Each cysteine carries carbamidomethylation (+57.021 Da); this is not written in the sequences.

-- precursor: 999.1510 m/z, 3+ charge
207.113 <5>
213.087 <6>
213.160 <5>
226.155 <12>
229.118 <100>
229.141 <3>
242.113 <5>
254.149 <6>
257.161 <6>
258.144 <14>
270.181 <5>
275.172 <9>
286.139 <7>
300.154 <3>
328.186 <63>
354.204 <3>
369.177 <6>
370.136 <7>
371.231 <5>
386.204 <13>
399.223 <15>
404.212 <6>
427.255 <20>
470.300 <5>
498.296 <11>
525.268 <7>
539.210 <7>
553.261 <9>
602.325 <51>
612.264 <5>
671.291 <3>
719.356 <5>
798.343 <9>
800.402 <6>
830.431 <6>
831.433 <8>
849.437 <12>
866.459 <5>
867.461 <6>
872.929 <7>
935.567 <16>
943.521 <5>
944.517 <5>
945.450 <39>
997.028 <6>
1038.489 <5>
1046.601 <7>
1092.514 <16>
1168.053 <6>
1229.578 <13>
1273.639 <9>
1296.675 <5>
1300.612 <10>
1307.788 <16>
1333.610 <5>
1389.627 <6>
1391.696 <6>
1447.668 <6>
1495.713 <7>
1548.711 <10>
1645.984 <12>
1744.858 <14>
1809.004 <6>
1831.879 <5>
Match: DLVVAYGTTENSPVTFAHFPEDTVEQK at M+1 (prob. 55%); or DLVVAYGTTEN[Deamidated]SPVTFAHFPEDTVEQK (prob. 30%)
From protein: Medium-chain acyl-CoA ligase ACSF2, mitochondrial (ACSF2, Q96CM8); Organism: Homo sapiens; Observed mass: 2994.431 Da (M+1 peak)
Marked peaks (first sequence):
275.172,y2
404.212,y3
719.356,y6
945.450,y8
1092.514,y9
1229.578,y10
1300.612,y11
1447.668,y12
1548.711,y13
1744.858,y15
872.929,y15++
1831.879,y16
229.118,b2
328.186,b3
427.255,b4
498.296,b5
257.161,y2-H2O
258.144,y2-NH3
386.204,y3-H2O
470.300,a5
213.160,int LV
270.181,int VVA
671.291,int PEDTVE

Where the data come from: This sample is of Homo sapiens origin. Experimental condition: strain: HBLAK; material: cultured cells; genotype: empty vector control; health: benign urothelial; medium: CnT-Prime epithelial culture medium. Cleaved with trypsin. Acquisition: HCD on Q Exactive.